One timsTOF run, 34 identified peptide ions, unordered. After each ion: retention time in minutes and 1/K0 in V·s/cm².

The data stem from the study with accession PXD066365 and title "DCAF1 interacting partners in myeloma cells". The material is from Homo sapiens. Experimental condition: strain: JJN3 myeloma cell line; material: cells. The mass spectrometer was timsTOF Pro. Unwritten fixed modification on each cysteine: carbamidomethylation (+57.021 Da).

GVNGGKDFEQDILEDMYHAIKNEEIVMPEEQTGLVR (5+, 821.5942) RT 112.0 min; 1/K0 = 1.015
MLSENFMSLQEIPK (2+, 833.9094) RT 94.0 min; 1/K0 = 1.067
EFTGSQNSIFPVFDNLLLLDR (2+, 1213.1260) RT 116.3 min; 1/K0 = 1.289
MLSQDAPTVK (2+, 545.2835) RT 43.3 min; 1/K0 = 0.871
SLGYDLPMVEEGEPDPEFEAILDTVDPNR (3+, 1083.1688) RT 114.7 min; 1/K0 = 1.081
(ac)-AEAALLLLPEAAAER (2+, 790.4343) RT 113.3 min; 1/K0 = 1.151
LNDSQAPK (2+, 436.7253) RT 32.5 min; 1/K0 = 0.791
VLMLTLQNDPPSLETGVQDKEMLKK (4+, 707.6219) RT 87.6 min; 1/K0 = 0.913
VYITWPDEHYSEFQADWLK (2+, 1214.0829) RT 102.7 min; 1/K0 = 1.249
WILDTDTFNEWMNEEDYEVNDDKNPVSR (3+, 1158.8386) RT 107.7 min; 1/K0 = 1.073
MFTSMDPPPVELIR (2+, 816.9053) RT 95.0 min; 1/K0 = 1.045
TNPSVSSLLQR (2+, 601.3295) RT 65.2 min; 1/K0 = 0.907
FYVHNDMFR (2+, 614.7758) RT 61.1 min; 1/K0 = 0.926
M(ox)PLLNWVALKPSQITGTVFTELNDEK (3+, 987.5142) RT 109.6 min; 1/K0 = 1.042
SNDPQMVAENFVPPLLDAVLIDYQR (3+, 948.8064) RT 118.6 min; 1/K0 = 1.027
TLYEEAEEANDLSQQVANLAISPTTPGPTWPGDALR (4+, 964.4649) RT 111.7 min; 1/K0 = 1.087
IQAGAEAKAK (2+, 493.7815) RT 34.4 min; 1/K0 = 0.850
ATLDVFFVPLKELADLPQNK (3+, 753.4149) RT 111.5 min; 1/K0 = 0.932
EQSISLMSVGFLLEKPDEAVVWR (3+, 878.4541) RT 110.1 min; 1/K0 = 0.996
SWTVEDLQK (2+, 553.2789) RT 64.4 min; 1/K0 = 0.865
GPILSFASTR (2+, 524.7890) RT 67.2 min; 1/K0 = 0.871
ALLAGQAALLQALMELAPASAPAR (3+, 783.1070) RT 117.1 min; 1/K0 = 1.042
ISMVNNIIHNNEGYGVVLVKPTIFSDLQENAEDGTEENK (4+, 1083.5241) RT 102.3 min; 1/K0 = 1.040
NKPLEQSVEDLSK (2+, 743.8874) RT 52.6 min; 1/K0 = 1.019
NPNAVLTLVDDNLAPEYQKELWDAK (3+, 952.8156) RT 104.6 min; 1/K0 = 1.045
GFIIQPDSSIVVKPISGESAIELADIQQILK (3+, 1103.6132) RT 111.7 min; 1/K0 = 1.164
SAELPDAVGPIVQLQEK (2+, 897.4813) RT 90.0 min; 1/K0 = 1.091
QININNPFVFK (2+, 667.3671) RT 91.2 min; 1/K0 = 0.960
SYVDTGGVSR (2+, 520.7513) RT 39.6 min; 1/K0 = 0.832
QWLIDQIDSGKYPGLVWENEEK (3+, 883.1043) RT 102.9 min; 1/K0 = 0.983
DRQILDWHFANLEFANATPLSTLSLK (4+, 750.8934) RT 109.0 min; 1/K0 = 1.001
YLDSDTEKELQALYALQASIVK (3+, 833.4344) RT 108.7 min; 1/K0 = 1.061
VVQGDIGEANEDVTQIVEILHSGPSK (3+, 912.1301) RT 102.2 min; 1/K0 = 1.082
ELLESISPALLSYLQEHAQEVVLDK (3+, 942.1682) RT 111.9 min; 1/K0 = 1.035